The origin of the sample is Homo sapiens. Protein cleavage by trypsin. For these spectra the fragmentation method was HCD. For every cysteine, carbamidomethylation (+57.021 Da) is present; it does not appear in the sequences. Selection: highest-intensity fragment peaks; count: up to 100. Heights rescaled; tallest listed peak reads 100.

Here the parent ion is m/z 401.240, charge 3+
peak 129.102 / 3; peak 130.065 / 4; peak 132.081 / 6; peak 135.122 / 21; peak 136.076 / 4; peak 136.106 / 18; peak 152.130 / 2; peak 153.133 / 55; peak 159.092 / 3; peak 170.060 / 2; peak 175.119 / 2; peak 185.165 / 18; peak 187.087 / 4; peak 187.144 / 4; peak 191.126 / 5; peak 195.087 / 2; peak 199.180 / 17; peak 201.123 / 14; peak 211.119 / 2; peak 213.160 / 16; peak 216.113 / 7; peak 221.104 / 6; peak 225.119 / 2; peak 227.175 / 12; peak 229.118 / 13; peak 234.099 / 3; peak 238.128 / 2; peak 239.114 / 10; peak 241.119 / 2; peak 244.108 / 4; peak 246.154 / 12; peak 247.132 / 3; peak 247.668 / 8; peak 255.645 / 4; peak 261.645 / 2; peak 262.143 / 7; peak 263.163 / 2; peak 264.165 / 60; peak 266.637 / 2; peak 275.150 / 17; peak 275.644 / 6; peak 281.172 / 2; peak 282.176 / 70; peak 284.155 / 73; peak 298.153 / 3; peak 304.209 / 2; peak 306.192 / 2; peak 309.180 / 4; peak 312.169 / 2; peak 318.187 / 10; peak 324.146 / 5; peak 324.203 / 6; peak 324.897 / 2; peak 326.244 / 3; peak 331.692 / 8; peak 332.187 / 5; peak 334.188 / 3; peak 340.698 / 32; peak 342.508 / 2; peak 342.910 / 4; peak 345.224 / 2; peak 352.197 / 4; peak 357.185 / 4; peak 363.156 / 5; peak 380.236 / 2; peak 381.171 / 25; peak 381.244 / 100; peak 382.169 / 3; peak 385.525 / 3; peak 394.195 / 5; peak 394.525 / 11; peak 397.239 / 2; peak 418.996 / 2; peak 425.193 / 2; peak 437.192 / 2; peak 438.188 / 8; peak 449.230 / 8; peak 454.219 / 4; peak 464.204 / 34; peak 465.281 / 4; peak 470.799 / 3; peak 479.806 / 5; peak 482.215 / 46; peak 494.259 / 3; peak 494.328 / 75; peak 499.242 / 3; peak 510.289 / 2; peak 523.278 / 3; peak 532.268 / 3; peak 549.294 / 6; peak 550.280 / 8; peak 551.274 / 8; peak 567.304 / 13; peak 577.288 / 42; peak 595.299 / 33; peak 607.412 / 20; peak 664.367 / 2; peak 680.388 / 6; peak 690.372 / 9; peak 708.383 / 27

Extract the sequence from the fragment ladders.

The uncharged mass of the precursor at m/z 401.240 (3+) is 1200.698 Da.

y ladder (C-terminus first), start = water + proton (19.018):
y1 153.133: +134.115 = K(+6.02)
y2 282.176: +129.043 = E
y3 381.244: +99.068 = V
y4 494.328: +113.084 = L/I
y5 607.412: +113.084 = L/I
The whole peptide (MH+) lies 594.29 above the last y ion, matching an unread stretch

Starting from a proton (1.007), the b series reads from the N-terminus:
b2 244.108: +243.101 = a mass that would fit D + Q, or E + N, or G + W
b3 381.171: +137.063 = H
b4 482.215: +101.044 = T
b5 595.299: +113.084 = L/I
b6 708.383: +113.084 = L/I

Result: (243.101 Da)HTLLLVEK(+6), incomplete where a mass is shown. Any L could be I.

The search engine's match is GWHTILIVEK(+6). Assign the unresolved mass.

243.101 Da is GW, whose residues add up to 243.101.
Calculated mass 1200.696 Da; observed 1200.698 Da.

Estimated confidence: 99%
Peak annotations:
- y1, 153.13
- y2, 282.18
- y3, 381.24
- y3²⁺, 191.13
- y4, 494.33
- y4²⁺, 247.67
- y5, 607.41
- y5²⁺, 304.21
- y8²⁺, 479.81
- b2, 244.11
- b3, 381.17
- b4, 482.22
- b5, 595.30
- b5²⁺, 298.15
- b6, 708.38
- y1-H2O, 135.12
- y1-NH3, 136.11
- y2-H2O, 264.17
- y8-H2O²⁺, 470.80
- b3-H2O, 363.16
- b4-H2O, 464.20
- b5-H2O, 577.29
- b6-H2O, 690.37
- a2, 216.11
- a4, 454.22
- a5, 567.30
- a6, 680.39
- internal IV-CO, 185.17
- internal IL-CO, 199.18
- internal VE-CO, 201.12
- internal HT-CO, 211.12
- internal IV, 213.16
- internal HT-H2O, 221.10
- internal IL, 227.18
- internal VE, 229.12
- internal HT, 239.11
- internal WH, 324.15
- internal LIV, 326.24
- internal HTI-H2O, 334.19
- internal HTI, 352.20
- internal WHT, 425.19
- internal HTIL, 465.28
- immonium W, 159.09
- b3 isotope, 382.17